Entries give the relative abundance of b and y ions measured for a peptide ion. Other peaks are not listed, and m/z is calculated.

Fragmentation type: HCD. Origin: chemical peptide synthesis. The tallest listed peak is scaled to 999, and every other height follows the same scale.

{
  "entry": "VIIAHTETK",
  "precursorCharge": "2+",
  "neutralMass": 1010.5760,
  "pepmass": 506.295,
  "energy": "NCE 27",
  "masses": [912.515,799.431,764.430,686.347,615.310,478.251,456.761,400.219,397.281,343.677,326.244,308.158,248.160,213.160,147.113],
  "heights": [40,999,100,390,140,100,220,390,30,30,100,50,160,519,60],
  "ann": ["y8","y7","b7","y6","y5","y4","y8++","y7++","b4","y6++","b3","y5++","y2","b2","y1"]
}

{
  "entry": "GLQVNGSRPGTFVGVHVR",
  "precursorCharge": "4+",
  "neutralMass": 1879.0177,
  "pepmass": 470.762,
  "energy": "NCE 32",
  "masses": [1068.595,813.473,791.434,741.900,684.878,666.405,656.368,612.852,567.336,534.801,510.315,494.936,456.921,437.914,411.246,407.240,398.240,333.706,299.171,284.172,274.187,255.661,206.127,175.119,171.113],
  "heights": [40,40,60,999,509,200,80,30,729,40,80,80,60,10,220,20,20,100,130,120,60,50,80,100,180],
  "ann": ["y10","y7","y15++","y14++","y13++","y6","y12++","y11++","y5","y10++","y4","y14+++","y13+++","y12+++","y3","y7++","b4","y6++","b3","y5++","y2","y4++","y3++","y1","b2"]
}

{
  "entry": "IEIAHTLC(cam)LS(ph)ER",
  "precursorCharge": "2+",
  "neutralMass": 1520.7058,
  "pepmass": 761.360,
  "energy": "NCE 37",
  "masses": [938.476,665.362,564.314,427.255,356.218,304.162,243.134,175.119],
  "heights": [30,80,80,50,220,120,999,539],
  "ann": ["b8","b6","b5","b4","b3","y2","b2","y1"]
}

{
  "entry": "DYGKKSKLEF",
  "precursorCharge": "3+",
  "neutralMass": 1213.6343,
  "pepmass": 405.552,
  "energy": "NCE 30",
  "masses": [936.551,751.435,623.340,550.311,536.308,525.285,468.779,460.764,440.269,404.222,376.221,295.129,279.098,166.086],
  "heights": [10,240,190,350,50,170,999,60,60,30,30,30,100,909],
  "ann": ["y8","y6","y5","y9++","y4","b9++","y8++","b8++","y7++","b7++","y6++","y2","b2","y1"]
}

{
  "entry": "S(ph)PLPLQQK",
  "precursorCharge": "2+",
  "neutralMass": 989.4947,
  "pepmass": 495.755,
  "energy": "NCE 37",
  "masses": [823.504,726.451,613.367,516.314,403.230,378.142,307.187,275.171,265.058,147.113],
  "heights": [10,70,999,130,110,120,130,100,30,90],
  "ann": ["y7","y6","y5","y4","y3","b3","y5++","y2","b2","y1"]
}

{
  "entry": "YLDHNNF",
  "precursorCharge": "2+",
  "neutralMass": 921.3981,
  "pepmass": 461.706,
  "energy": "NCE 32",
  "masses": [759.342,757.326,646.258,531.231,529.241,394.172,322.145,277.155,166.086],
  "heights": [949,410,729,470,390,220,190,340,999],
  "ann": ["y6","b6","y5","y4","b4","y3","b5++","b2","y1"]
}

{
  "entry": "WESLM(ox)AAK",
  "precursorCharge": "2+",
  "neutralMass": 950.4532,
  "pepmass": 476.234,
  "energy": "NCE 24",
  "masses": [765.381,636.339,549.307,436.222,403.161,316.129,289.187,218.150,147.113],
  "heights": [579,999,110,100,20,270,50,30,70],
  "ann": ["y7","y6","y5","y4","b3","b2","y3","y2","y1"]
}